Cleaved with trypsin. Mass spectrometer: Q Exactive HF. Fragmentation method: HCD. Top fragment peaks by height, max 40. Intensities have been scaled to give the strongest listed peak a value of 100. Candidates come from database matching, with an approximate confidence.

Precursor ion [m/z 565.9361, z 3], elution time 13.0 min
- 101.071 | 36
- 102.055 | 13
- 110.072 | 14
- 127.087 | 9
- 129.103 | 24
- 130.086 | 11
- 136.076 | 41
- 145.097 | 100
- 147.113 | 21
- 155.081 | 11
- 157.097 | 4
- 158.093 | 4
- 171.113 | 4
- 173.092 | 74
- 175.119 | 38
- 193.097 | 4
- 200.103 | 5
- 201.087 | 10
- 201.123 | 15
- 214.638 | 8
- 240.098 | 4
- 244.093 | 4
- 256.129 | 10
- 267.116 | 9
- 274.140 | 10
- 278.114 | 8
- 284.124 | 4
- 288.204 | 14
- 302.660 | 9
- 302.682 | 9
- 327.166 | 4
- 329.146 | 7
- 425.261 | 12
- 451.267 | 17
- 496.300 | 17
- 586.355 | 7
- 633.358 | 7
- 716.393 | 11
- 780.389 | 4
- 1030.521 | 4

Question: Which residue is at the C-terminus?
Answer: It is arginine (R).

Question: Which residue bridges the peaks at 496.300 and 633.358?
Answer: Between the peaks lies a gap of 137.058, matching histidine (H), for which the residue mass is 137.059.

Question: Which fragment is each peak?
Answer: y1 +R = 175.119, y2 +I = 288.204, y3 +H = 425.261, y4 +A = 496.300, y5 +H = 633.358, y6 +M[+15.9949] = 780.389, b2 +TA = 173.092, b3 +T = 274.140, y1-17 = 158.093, y6-64 = 716.393, b2-18 = 155.081, b3-18 = 256.129, b4-18 = 327.166, a2 = 145.097, int QA = 200.103, int DQ = 244.093, int AQE = 329.146, Imm-Q = 101.071, Imm-E = 102.055, Imm-H = 110.072

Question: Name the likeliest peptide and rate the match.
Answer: TATADQAQEM[+15.9949]HAHIR 0.99